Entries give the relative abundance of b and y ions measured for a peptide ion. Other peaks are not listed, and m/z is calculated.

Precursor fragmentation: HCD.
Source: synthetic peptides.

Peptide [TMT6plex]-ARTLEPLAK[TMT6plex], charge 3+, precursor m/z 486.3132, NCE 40
229.158 [12] (b2++)
279.682 [14] (b3++)
301.207 [5] (b1)
329.228 [8] (y4++)
336.224 [6] (b4++)
376.276 [100] (y1)
400.745 [35] (b5++)
447.313 [77] (y2)
449.271 [27] (b6++)
457.308 [3] (b2)
505.813 [10] (b7++)
541.332 [50] (b8++)
558.356 [3] (b3)
560.397 [33] (y3)
657.450 [60] (y4)
671.440 [5] (b4)
786.492 [4] (y5)
800.483 [21] (b5)
899.576 [3] (y6)
1010.620 [6] (b7)
1081.657 [5] (b8)

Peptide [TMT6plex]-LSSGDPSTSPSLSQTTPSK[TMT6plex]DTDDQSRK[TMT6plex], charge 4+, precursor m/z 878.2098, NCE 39
343.254 [9] (b1)
374.237 [9] (y4++)
376.276 [9] (y1)
430.286 [6] (b2)
431.751 [9] (y5++)
517.318 [4] (b3)
539.788 [6] (y7++)
574.340 [7] (b4)
578.984 [3] (y11+++)
619.409 [2] (y3)
689.367 [100] (b5)
718.046 [2] (y15+++)
747.467 [15] (y4)
786.419 [2] (b6)
817.103 [3] (y18+++)
819.447 [1] (y10++)
862.494 [10] (y5)
867.973 [14] (y11++)
873.452 [12] (b7)
918.497 [4] (y12++)
969.021 [5] (y13++)
974.499 [7] (b8)
977.521 [2] (y6)
1033.050 [2] (y14++)
1045.521 [2] (b26+++)
1061.531 [11] (b9)
1076.566 [7] (y15++)
1078.569 [8] (y7)
1133.108 [2] (y16++)
1176.624 [3] (y17++)
1193.596 [2] (y8)
1216.631 [2] (b20++)
1225.150 [4] (y18++)
1245.616 [2] (b11)
1734.939 [3] (y11)

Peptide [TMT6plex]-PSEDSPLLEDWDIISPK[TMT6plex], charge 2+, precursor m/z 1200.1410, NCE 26
473.328 [100] (y2)
560.361 [60] (y3)
658.325 [60] (b4)
745.357 [20] (b5)
786.529 [40] (y5)
1087.635 [40] (y7)
1312.647 [20] (b10)